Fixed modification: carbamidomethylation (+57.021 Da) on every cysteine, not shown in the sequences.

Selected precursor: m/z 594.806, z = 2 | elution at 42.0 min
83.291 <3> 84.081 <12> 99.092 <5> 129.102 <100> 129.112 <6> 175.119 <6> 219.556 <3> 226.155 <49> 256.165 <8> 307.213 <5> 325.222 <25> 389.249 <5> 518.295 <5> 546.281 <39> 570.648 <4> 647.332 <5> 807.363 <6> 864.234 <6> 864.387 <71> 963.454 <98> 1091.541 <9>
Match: PKVGCEEITR (99%)
PTMs: only the fixed ones
Explained intensity: 73%
Cleavages seen: 8 of 9
Order taken from the database: I8-T9
Explained peaks:
m/z 175.12: y1
m/z 389.25: y3
m/z 518.30: y4
m/z 647.33: y5
m/z 807.36: y6
m/z 864.39: y7
m/z 963.45: y8
m/z 1091.54: y9
m/z 546.28: y9^2
m/z 226.16: b2
m/z 325.22: b3
m/z 307.21: b3-H2O
m/z 84.08: Imm-K-NH3
m/z 129.11: Imm-R

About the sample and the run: Organisms in this study: Leishmania tarentolae and Trypanosoma cruzi cruzi. Digestion enzyme: trypsin. Mass spectrometer used: Q Exactive.